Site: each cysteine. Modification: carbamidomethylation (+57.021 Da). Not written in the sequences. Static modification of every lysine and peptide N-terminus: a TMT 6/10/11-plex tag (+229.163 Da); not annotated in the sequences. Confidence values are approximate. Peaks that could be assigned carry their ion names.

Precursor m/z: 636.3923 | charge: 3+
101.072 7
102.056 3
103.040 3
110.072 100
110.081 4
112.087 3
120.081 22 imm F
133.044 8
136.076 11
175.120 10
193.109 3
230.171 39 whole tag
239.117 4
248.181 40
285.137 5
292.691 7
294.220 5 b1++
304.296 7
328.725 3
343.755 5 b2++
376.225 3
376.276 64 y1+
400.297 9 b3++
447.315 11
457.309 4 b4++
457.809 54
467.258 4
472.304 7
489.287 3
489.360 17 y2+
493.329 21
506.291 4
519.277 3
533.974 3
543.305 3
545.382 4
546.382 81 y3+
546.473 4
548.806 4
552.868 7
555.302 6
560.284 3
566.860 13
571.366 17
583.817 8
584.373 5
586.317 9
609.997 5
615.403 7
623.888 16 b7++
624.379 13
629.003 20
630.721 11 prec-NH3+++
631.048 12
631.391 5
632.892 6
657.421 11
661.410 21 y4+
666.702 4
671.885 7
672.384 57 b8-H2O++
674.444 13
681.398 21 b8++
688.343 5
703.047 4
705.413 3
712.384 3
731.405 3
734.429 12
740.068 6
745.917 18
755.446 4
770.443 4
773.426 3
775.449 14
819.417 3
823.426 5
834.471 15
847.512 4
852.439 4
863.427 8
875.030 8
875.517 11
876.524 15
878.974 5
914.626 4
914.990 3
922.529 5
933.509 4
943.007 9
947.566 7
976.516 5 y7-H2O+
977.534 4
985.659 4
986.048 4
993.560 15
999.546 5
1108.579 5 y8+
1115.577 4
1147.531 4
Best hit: KVINAFDDGLK (confident, 99%)
PTMs: only the fixed ones; Molecular formula: C79[13C]12H150N17[15N]3O23; Share of listed intensity explained: 34%; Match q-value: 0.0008; Residues the ladder does not order: A5-D7

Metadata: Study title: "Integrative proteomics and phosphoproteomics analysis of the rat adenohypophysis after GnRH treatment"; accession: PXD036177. Material from Rattus norvegicus was analysed. The sample: material: adenohypophysis; multiplexed conditions: negative control and GnRH (gonadorelin) treated. The proteins had been digested by trypsin. Mass spectrometer: Q Exactive HF. Fragmentation method: HCD.